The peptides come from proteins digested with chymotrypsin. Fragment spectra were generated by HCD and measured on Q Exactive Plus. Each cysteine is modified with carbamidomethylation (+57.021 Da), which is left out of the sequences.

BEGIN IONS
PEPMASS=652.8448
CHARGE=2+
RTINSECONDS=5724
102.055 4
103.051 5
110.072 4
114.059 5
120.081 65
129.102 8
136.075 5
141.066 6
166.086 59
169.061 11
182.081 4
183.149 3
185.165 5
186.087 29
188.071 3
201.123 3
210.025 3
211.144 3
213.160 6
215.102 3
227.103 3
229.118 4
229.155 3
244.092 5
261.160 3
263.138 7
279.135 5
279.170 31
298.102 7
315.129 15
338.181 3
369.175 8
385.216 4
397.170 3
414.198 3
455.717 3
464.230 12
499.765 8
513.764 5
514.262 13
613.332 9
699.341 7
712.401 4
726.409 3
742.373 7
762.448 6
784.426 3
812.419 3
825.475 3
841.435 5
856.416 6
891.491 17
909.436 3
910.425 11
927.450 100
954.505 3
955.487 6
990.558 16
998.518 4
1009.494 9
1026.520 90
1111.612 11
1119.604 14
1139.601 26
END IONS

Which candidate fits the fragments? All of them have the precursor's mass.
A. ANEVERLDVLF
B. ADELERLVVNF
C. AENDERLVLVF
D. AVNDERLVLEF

A, that is, ANEVERLDVLF. Matches (b and y ions) = 16 for A, 2 for B, 6 for C and 2 for D.

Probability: 99%
Ions assigned:
166.09,y1
279.17,y2
762.45,y6
891.49,y7
990.56,y8
1119.60,y9
186.09,b2
315.13,b3
414.20,b4
699.34,b6
812.42,b7
927.45,b8
464.23,b8^2+
1026.52,b9
513.76,b9^2+
1139.60,b10
261.16,y2-H2O
169.06,b2-NH3
298.10,b3-NH3
397.17,b4-NH3
909.44,b8-H2O
910.43,b8-NH3
455.72,b8-NH3^2+
1009.49,b9-NH3
784.43,a7
998.52,a9
1111.61,a10
185.17,int VL-CO
201.12,int EV-CO
213.16,int VL
215.10,int DV
229.12,int EV
244.09,int NE
385.22,int VER
514.26,int EVER
102.06,Imm-E
120.08,Imm-F